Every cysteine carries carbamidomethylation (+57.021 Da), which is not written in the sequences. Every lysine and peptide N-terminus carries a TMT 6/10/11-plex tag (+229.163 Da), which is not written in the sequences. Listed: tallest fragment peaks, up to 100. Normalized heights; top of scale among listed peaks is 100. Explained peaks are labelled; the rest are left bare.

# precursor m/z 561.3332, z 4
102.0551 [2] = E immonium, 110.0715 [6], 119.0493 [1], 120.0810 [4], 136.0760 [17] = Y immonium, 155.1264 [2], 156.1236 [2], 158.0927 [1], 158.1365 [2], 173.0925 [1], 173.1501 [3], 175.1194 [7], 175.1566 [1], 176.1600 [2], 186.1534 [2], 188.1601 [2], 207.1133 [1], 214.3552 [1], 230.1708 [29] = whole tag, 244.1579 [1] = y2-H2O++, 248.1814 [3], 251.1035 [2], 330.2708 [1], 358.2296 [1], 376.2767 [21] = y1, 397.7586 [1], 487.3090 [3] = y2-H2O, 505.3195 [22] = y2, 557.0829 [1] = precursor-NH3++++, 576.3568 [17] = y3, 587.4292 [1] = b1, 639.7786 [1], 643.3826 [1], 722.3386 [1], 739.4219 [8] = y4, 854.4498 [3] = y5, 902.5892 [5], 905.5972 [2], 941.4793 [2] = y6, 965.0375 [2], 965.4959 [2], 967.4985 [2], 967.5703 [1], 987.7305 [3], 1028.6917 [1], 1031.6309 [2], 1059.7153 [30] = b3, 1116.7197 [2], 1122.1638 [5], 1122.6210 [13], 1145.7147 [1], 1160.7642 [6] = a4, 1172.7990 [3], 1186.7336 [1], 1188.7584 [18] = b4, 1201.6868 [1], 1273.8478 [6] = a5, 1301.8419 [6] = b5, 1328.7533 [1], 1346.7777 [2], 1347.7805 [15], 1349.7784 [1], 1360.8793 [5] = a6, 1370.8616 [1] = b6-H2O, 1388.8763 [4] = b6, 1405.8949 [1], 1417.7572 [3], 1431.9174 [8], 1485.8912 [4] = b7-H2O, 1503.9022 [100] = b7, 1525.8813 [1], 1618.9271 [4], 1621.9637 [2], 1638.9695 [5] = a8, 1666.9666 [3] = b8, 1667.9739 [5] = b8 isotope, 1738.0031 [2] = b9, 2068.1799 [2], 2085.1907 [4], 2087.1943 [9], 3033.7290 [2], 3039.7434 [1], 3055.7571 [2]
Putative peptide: KKDELSDYAEK (almost certain, 99%)
Precursor error: +0.4 ppm
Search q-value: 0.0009
Protein match: Transcriptional regulator ATRX (ATRX, P46100)
Protein positions: 1056-1066
Organism: Homo sapiens
Precursor neutral mass: 2241.304 Da

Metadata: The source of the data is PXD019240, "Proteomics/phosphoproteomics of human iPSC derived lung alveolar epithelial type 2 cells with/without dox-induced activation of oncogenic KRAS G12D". The sample was prepared from Homo sapiens. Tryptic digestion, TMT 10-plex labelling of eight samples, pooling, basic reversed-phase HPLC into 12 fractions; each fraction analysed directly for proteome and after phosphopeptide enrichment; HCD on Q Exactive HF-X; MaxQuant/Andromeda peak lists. Conditions of this sample: strain: iPSC line with NKX2-1 GFP and SFTPC tdTomato reporters; material: iPSC-derived alveolar epithelial type 2 cells; genotype: doxycycline-inducible KRAS G12D in AAVS1; extract: whole proteome; tmt mix: doxycycline vs vehicle. The enzyme used for digestion was trypsin. The mass spectrometer was Q Exactive HF-X. Peaks come from MaxQuant's processed lists, in which most multiply charged fragments are given as 1+.